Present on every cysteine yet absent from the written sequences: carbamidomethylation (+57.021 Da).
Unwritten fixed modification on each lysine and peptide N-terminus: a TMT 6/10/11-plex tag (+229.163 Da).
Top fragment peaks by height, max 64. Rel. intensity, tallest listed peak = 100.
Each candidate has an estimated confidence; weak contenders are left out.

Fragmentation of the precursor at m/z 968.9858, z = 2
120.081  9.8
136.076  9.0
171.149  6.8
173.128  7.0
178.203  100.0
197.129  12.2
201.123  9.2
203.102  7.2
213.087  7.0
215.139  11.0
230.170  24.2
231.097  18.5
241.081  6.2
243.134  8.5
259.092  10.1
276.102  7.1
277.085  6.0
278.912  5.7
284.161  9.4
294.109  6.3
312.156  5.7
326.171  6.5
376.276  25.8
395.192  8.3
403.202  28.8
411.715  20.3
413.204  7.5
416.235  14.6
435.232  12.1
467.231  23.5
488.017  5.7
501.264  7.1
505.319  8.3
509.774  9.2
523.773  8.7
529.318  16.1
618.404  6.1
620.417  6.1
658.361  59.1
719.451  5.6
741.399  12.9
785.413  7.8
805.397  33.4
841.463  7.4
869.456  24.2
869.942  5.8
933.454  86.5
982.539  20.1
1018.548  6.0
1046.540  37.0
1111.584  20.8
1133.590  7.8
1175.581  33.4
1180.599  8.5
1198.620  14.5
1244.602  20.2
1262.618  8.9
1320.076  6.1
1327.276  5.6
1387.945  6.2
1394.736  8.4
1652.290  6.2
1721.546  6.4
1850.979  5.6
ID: ADLEM(ox)QIESLTEELA (prob. 0.99)
Modified residues: oxidation on M5; Molecular formula: C79[13C]4H138N17[15N]O32S; Calculated monoisotopic mass: 1935.9550 Da; Precursor mass error: +1.1 ppm; Share of listed intensity explained: 45%; Backbone bonds with an ion: 8 of 14; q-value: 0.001; From protein: Keratin, type I cytoskeletal 10 (KRT10, P13645); Protein positions: 267-281; Species: Homo sapiens; Measured neutral mass: 1935.957 Da
Annotation:
120.081  9.8 ?
136.076  9.0 ?
171.149  6.8 ?
173.128  7.0 ?
178.203  100.0 ?
197.129  12.2 ?
201.123  9.2 ?
203.102  7.2 ?
213.087  7.0 ?
215.139  11.0 ?
230.170  24.2 intact tag
231.097  18.5 ?
241.081  6.2 ?
243.134  8.5 ?
259.092  10.1 ?
276.102  7.1 ?
277.085  6.0 ?
278.912  5.7 ?
284.161  9.4 ?
294.109  6.3 ?
312.156  5.7 ?
326.171  6.5 ?
376.276  25.8 ?
395.192  8.3 ?
403.202  28.8 ?
411.715  20.3 ?
413.204  7.5 ?
416.235  14.6 b2
435.232  12.1 ?
467.231  23.5 ?
488.017  5.7 ?
501.264  7.1 ?
505.319  8.3 ?
509.774  9.2 ?
523.773  8.7 ?
529.318  16.1 b3
618.404  6.1 ?
620.417  6.1 ?
658.361  59.1 b4
719.451  5.6 ?
741.399  12.9 b5-CH4SO
785.413  7.8 ?
805.397  33.4 b5
841.463  7.4 ?
869.456  24.2 b6-CH4SO
869.942  5.8 ?
933.454  86.5 b6
982.539  20.1 b7-CH4SO
1018.548  6.0 a7
1046.540  37.0 b7
1111.584  20.8 b8-CH4SO
1133.590  7.8 ?
1175.581  33.4 b8
1180.599  8.5 ?
1198.620  14.5 b9-CH4SO
1244.602  20.2 b9-H2O
1262.618  8.9 b9
1320.076  6.1 ?
1327.276  5.6 ?
1387.945  6.2 ?
1394.736  8.4 ?
1652.290  6.2 ?
1721.546  6.4 ?
1850.979  5.6 ?

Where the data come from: Organism: Mus musculus. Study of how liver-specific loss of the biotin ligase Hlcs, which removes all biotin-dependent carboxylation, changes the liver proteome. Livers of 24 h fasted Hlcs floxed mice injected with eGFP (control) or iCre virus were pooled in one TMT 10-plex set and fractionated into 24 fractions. Experimental condition: run type: fraction series; material: liver; genotype: Hlcs floxed; time: 24 h fasted; tmt mix: eGFP-injected control and iCre-injected Hlcs liver knockout; fraction: 21. Protease for the digest: trypsin. Acquired on Orbitrap Fusion Lumos with HCD.